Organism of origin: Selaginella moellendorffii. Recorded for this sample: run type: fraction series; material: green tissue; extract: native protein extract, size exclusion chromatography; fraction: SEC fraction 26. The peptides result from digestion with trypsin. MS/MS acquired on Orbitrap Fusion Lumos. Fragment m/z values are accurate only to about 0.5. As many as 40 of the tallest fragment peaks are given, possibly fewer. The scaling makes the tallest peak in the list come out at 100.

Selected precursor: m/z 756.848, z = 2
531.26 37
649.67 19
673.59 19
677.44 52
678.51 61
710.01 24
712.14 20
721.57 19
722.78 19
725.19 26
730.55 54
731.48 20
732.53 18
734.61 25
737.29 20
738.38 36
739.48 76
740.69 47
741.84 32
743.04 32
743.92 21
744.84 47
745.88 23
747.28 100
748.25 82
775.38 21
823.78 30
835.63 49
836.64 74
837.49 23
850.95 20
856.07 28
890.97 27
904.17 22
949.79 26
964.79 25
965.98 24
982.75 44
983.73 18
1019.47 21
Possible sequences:
  LFTSDIASFYEGY - 0.55
  something else - 0.45
Fragment matches: y4 at 531.26 | b6 at 677.44 | y5 at 678.51 | b7-H2O at 730.55 | b7-H2O 13C at 731.48 | b8 at 835.63 | y7 at 836.64 | y7 13C at 837.49 | y8 at 949.79 | b9-H2O at 964.79 | b9 at 982.75 | b9 13C at 983.73